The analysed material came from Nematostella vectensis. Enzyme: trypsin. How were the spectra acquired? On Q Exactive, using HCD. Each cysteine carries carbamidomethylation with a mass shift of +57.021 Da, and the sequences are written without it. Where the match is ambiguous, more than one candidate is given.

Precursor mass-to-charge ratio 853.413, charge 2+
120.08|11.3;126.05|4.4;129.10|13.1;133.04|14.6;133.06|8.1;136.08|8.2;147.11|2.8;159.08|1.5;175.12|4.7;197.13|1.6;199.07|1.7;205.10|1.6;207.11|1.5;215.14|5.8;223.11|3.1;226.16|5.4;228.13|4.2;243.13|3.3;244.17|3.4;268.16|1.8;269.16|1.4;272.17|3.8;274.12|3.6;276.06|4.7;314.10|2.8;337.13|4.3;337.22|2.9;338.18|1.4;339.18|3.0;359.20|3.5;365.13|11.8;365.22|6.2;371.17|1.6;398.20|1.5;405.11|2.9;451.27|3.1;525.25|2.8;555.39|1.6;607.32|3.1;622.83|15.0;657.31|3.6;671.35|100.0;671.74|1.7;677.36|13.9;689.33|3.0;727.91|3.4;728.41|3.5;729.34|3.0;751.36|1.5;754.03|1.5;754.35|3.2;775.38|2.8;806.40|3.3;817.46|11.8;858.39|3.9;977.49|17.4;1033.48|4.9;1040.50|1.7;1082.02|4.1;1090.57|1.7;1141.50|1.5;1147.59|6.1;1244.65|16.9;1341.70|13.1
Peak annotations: y1 +R = 175.12, y2 +P = 272.17, y3 +S = 359.20, y5 +TF = 607.32, y7 +PI = 817.46, y8 +C = 977.49, y9 +I = 1090.57, y10 +G = 1147.59, y11 +P = 1244.65, y11++ = 622.83, y12 +P = 1341.70, y12++ = 671.35, y13++ +C = 751.36, b2 +FG = 205.10, b3 +C = 365.13, b7 = 729.34, a3 = 337.13, int IT-H2O = 197.13, int IT = 215.14, int PGI = 268.16, int IC = 274.12, int PPGI = 365.22, int ICP = 371.17, int PPGIC = 525.25, F immonium = 120.08, C(cam) immonium = 133.04
Leading candidate: FGCPPGICPITFSPR
Probability: 99%
Modifications: only the fixed ones
Intensity explained: 65%
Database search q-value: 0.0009
Taxon: Nematostella vectensis
Precursor neutral mass: 1704.811 Da
Termini: one end was not made by the enzyme
Order not fixed by the main ion series: F1-G2, P9-I10, T11-F12